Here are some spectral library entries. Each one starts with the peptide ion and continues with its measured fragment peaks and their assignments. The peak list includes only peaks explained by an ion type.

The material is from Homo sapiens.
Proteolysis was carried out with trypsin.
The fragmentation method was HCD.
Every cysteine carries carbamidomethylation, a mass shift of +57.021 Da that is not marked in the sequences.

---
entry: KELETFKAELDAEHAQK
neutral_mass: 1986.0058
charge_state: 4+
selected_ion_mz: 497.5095
productMz: [110.071, 120.081, 129.102, 130.086, 147.113, 173.092, 201.087, 209.103, 215.139, 240.134, 241.117, 242.137, 243.134, 258.144, 275.171, 276.171, 342.177, 346.208, 456.231, 483.267, 493.252, 493.503, 511.748, 556.271, 577.297, 601.320, 612.309, 614.308, 614.640, 620.317, 652.841, 683.346, 744.373, 748.388, 798.372, 911.457]
y: [0.25, 0.22, 1.00, 0.13, 0.16, 0.12, 0.16, 0.08, 0.25, 0.11, 0.11, 0.14, 0.10, 0.11, 0.08, 0.09, 0.21, 0.20, 0.12, 0.30, 0.40, 0.64, 0.07, 0.21, 0.11, 0.07, 0.12, 0.13, 0.17, 0.20, 0.12, 0.16, 0.12, 0.11, 0.24, 0.12]
ann: ["H immonium", "F immonium", "y_1-H2O", "y_1-NH3", "y_1", "int AE-CO", "int AE", "int HA", "int EL-CO", "b_2-H2O", "b_2-NH3", "y_4++", "int EL", "b_2", "y_2", "int FK", "y_6++", "y_3", "y_8++", "y_4", "precursor-NH3++++", "precursor-NH3++++ M+1", "y_9-H2O++", "y_10++", "y_15+++", "b_5", "y_5", "b_16+++", "b_16+++ M+1", "y_11++", "b_11++", "y_6", "y_13++", "b_6", "y_7", "y_8"]
Confidence in the match: 0.99

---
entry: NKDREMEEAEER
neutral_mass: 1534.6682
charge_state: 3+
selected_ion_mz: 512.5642
productMz: [102.056, 104.054, 175.119, 201.088, 217.107, 226.119, 304.161, 433.205, 474.551, 504.242, 506.892, 589.758, 633.287, 638.271, 647.273, 711.320, 762.324]
y: [0.39, 0.06, 0.40, 0.07, 0.12, 0.16, 0.40, 0.13, 0.14, 0.41, 0.13, 0.29, 0.30, 0.14, 1.00, 0.26, 0.14]
ann: ["E immonium", "M immonium", "y_1", "int EA", "y_3++", "b_2-NH3", "y_2", "y_3", "y_11+++", "y_4", "precursor-NH3+++", "y_9++", "y_5", "y_10-H2O++", "y_10++", "y_11++", "y_6"]
Confidence in the match: 0.99

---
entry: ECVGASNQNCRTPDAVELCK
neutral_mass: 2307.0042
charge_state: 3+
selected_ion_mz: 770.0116
productMz: [102.055, 129.066, 129.102, 130.087, 147.113, 272.070, 290.081, 307.144, 371.139, 420.228, 428.160, 549.270, 719.379, 731.843, 795.874, 852.891, 896.410, 931.456, 931.929, 932.438, 951.440, 951.928, 960.440, 1009.975]
y: [0.07, 0.27, 0.28, 0.07, 0.16, 0.63, 0.41, 0.27, 0.18, 0.16, 0.33, 0.12, 0.15, 0.09, 0.08, 0.14, 0.52, 0.12, 0.20, 0.35, 0.07, 0.12, 1.00, 0.42]
ann: ["a_1", "int GA", "y_1-H2O", "y_1-NH3", "y_1", "b_2-H2O", "b_2", "y_2", "b_3-H2O", "y_3", "b_4-H2O", "y_4", "y_6", "y_12++", "y_13++", "y_14++", "y_15++", "y_8", "y_16++", "y_16++ M+1", "y_17-H2O++", "y_17-NH3++", "y_17++", "y_18++"]
Confidence in the match: 0.99

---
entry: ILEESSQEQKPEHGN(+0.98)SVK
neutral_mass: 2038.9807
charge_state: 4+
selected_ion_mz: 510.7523
productMz: [101.071, 102.055, 110.071, 129.102, 130.086, 147.113, 199.180, 227.175, 333.212, 434.712, 498.756, 505.264, 618.300, 642.328, 682.822, 734.848, 778.370, 842.893, 850.404, 868.415]
y: [0.15, 0.32, 0.42, 0.93, 0.39, 0.54, 1.00, 0.21, 0.18, 0.14, 0.13, 0.16, 0.16, 0.16, 0.24, 0.23, 0.33, 0.17, 0.15, 0.49]
ann: ["Q immonium", "E immonium", "H immonium", "y_1-H2O", "y_1-NH3", "y_1", "a_2", "b_2", "y_3", "y_8++", "y_9++", "y_5", "y_11-H2O++", "y_6", "y_12-NH3++", "y_13++", "y_14++", "y_15++", "y_8-H2O", "y_8"]
Confidence in the match: 0.99

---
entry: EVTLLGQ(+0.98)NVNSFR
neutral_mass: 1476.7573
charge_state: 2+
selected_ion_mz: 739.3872
productMz: [175.119, 187.144, 201.124, 211.108, 215.139, 229.118, 312.156, 322.187, 328.224, 330.166, 409.220, 415.257, 425.240, 443.251, 518.266, 523.264, 528.336, 538.325, 556.335, 622.332, 736.375, 865.417, 904.428, 905.416, 922.439, 1018.500, 1035.524, 1148.610, 1249.656]
y: [0.04, 0.08, 0.13, 0.05, 0.10, 0.09, 0.25, 0.02, 0.02, 0.17, 0.05, 0.03, 0.20, 0.09, 0.03, 0.08, 0.02, 0.02, 0.02, 0.06, 0.12, 0.12, 0.03, 0.05, 1.00, 0.03, 0.44, 0.10, 0.12]
ann: ["y_1", "int TL-CO", "a_2", "b_2-H2O", "int TL", "b_2", "b_3-H2O", "y_2", "int TLL", "b_3", "y_3", "a_4", "b_4-H2O", "b_4", "y_9++", "y_4", "a_5", "b_5-H2O", "b_5", "y_5", "y_6", "y_7", "y_8-H2O", "y_8-NH3", "y_8", "y_9-NH3", "y_9", "y_10", "y_11"]
Confidence in the match: 0.95